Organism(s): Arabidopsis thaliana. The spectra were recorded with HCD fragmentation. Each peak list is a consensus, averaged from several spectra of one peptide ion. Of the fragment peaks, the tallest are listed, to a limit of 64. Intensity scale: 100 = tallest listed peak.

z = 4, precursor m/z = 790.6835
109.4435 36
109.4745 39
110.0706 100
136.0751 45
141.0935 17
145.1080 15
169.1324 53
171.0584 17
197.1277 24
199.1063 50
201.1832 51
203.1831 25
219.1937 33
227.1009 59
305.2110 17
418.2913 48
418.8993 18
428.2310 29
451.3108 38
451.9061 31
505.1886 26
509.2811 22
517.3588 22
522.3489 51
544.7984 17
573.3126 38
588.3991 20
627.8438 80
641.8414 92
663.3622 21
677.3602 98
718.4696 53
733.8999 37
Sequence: (itraq8)-LVAYHEAGHALVGALMPEYDPVAK(itraq8)
How sure: near certain
Chemical formula: C131[13C]14H227N35[15N]2O39S | Bond coverage: 12 of 23 | Residues the ladder does not order: Y4-E6, V12-D20, P21-V22
Explained peaks:
110.07,imm. H
677.36,b10++
641.84,b9++
227.10,int. PE
718.47,y4
169.13,int. PV-CO
522.35,y2
199.11,int. PE-CO
418.29,b1
136.08,imm. Y
451.31,y1
573.31,b8++
733.90,b11++
451.91,b10+++
428.23,b9+++
505.19,int. PEYD
197.13,int. PV
517.36,b2
509.28,b6++
588.40,b3
305.21,cleaved tag
544.80,b7++